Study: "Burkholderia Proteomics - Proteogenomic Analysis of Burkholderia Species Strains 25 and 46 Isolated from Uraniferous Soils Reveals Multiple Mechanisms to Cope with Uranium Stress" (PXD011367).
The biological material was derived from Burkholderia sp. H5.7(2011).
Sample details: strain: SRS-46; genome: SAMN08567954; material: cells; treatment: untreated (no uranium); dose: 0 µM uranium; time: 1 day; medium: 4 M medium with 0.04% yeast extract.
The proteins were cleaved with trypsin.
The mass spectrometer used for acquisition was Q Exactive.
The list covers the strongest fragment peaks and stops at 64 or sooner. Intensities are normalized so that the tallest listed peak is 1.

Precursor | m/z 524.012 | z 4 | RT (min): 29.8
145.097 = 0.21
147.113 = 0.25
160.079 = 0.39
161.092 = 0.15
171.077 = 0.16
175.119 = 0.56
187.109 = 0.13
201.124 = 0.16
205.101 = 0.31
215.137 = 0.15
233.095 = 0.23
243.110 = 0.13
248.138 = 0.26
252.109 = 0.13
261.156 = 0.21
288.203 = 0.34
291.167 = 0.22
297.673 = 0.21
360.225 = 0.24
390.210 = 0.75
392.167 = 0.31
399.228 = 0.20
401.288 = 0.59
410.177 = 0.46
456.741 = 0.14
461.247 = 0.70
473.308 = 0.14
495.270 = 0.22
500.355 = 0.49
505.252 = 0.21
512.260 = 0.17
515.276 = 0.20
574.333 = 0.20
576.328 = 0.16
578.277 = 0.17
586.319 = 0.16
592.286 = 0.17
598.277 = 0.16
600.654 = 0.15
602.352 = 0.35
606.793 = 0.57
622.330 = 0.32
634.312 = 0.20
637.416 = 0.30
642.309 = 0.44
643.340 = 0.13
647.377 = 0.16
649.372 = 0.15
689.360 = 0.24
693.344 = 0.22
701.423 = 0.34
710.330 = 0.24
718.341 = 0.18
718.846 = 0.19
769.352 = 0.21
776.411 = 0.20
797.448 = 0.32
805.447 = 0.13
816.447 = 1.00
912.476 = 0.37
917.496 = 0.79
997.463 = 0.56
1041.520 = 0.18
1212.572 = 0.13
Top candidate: GGHSAIVSTAGNEDC[Carbamidomethyl]HVILR
Posterior probability: 0.99
Modifications: carbamidomethylation on C15; Chemical formula: C86H141N29O30S; Calculated mass: 2092.0120 Da; Explained intensity: 37%; Order not fixed by the main ion series: G1-H3, S4-A5, I6-V7, S8-T9
Marked peaks:
y1 175.119
internal AGN 243.110
b3 252.109
y2 288.203
b5-H2O 392.167
y6++ 399.228
y3 401.288
b5 410.177
y7++ 456.741
y4 500.355
b6-H2O 505.252
y8-H2O++ 512.260
y9++ 578.277
y10-NH3++ 598.277
y10++ 606.793
b7 622.330
y5 637.416
y11++ 642.309
y6 797.448
y7 912.476
y8 1041.520
y10 1212.572
Likely also present: MTDVEIVGGK, 2+, precursor 524.77. Ions: y1 147.113, b2 233.095, y3 261.156, y4 360.225, y5 473.308, y6 602.352, y7 701.423, y8 816.447, y9 917.496